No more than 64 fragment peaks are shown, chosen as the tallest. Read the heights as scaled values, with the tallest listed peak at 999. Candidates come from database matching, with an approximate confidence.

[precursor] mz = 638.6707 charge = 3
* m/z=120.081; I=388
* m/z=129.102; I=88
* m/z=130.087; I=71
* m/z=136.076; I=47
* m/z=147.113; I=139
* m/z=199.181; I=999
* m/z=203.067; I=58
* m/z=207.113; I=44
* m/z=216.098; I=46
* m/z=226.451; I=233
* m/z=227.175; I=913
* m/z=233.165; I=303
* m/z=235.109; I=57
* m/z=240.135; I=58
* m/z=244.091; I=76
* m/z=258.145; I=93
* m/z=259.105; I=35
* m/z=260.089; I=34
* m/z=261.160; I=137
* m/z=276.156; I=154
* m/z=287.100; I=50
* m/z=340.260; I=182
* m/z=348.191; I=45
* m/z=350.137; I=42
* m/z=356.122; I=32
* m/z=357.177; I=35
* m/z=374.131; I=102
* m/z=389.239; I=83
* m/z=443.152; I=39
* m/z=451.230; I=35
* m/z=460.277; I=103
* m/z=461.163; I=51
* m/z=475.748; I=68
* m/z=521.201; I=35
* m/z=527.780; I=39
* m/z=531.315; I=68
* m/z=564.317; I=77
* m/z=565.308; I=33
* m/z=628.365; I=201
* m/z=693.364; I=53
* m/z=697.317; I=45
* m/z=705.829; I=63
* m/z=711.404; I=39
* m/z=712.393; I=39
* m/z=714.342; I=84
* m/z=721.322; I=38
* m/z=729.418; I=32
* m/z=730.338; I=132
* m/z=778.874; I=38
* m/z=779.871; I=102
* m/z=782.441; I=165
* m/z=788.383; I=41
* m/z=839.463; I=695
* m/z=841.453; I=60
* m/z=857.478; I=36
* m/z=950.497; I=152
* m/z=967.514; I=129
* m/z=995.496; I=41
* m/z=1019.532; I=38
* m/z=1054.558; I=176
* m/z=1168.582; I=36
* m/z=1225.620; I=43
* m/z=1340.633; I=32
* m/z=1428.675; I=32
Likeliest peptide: no peptide assigned
Precursor neutral mass: 1912.990 Da

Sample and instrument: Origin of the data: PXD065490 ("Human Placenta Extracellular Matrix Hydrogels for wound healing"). The sample derives from Homo sapiens. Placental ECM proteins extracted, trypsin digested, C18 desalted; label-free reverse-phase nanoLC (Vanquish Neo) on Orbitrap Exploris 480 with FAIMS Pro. For digestion, trypsin was used. For these measurements the instrument was Orbitrap Exploris 480.